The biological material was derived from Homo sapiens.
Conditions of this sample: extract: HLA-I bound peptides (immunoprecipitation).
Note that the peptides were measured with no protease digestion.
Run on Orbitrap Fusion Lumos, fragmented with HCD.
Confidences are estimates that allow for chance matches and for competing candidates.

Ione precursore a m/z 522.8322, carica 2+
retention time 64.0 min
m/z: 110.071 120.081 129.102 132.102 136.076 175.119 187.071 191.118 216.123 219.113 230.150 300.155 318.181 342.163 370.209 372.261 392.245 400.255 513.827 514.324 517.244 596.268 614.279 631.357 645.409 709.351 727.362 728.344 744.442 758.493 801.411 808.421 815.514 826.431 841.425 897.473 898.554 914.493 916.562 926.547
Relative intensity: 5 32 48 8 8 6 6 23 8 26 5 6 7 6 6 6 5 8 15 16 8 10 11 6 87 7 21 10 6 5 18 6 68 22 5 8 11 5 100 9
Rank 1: KTGLPLIFR
Match probability: 99%
PTMs: none | Chemical formula: C50H85N13O11 | Error: +0.7 ppm | Intensity explained: 54% | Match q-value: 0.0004 | Residues the ladder does not order: P5-F8
Fragment matches:
  175.119 y1
  645.409 y5
  758.493 y6
  815.514 y7
  916.562 y8
  230.150 b2
  400.255 b4
  898.554 y8-H2O
  372.261 a4
  513.827 p-H2O²⁺
  514.324 p-NH3²⁺
  120.081 imm(F)
Probable second peptide in the scan: FAVLEDHTL, 2+, precursor 522.77. Ions: y1 132.102, b2 219.113, b3 318.181, y3 370.209, y5 614.279, y6 727.362, y7 826.431, y8 897.473